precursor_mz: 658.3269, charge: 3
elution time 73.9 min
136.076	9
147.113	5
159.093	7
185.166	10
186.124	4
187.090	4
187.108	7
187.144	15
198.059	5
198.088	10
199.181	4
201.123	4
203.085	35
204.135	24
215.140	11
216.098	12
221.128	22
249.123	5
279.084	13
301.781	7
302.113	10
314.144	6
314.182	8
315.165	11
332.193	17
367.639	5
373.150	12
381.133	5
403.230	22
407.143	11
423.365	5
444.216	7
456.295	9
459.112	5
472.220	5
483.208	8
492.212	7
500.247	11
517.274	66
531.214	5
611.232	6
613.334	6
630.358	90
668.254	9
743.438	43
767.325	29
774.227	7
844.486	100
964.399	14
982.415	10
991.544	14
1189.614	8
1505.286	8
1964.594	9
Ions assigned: 147.113 is y1+, 186.124 is y2-H2O+, 187.108 is y2-NH3+, 187.144 is int. TL-CO, 198.088 is int. NT-H2O, 204.135 is y2+, 215.140 is int. TL, 216.098 is int. NT, 221.128 is int. TF-CO, 249.123 is int. TF, 279.084 is b2+, 314.144 is int. NAQ, 314.182 is y3-H2O+, 315.165 is y3-NH3+, 332.193 is y3+, 403.230 is y4+, 407.143 is b3+, 500.247 is y5-NH3+, 517.274 is y5+, 611.232 is b5+, 613.334 is y6-NH3+, 630.358 is y6+, 668.254 is b6+, 743.438 is y7+, 767.325 is b7+, 844.486 is y8+, 964.399 is b9-H2O+, 982.415 is b9+, 1189.614 is y11-NH3+
Proposed peptide: M[Oxidation]MQGFGVNTFTLINAQGK
P(correct): 0.55
Not ruled out: MM[Oxidation]QGFGVNTFTLINAQGK 0.45
These differ only in where the modification sits.
Organism: Sordaria macrospora | Measured neutral mass: 1971.959 Da

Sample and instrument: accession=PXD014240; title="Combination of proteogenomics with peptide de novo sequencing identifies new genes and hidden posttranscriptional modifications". Organism of origin: Sordaria macrospora. Sample conditions: strain: R19027 (wild type); genotype: wild type; genome: PRJNA391581; material: mycelium; time: 7 days; medium: BMM liquid medium; method: trypsin digestion, pH 8. Protease: trypsin.